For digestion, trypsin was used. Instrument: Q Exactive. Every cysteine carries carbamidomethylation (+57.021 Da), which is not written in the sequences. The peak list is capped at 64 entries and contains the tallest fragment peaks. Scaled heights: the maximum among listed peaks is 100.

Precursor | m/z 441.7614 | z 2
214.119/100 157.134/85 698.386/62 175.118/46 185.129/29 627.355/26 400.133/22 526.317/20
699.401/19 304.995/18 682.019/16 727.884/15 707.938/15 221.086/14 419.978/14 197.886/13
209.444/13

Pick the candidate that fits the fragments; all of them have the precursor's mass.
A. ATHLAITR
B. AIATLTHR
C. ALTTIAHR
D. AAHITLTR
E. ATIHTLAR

Final answer: B, AIATLTHR.

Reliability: firm
Annotation: 157.134 (a_2), 175.118 (y_1), 185.129 (b_2), 526.317 (y_4), 627.355 (y_5), 698.386 (y_6)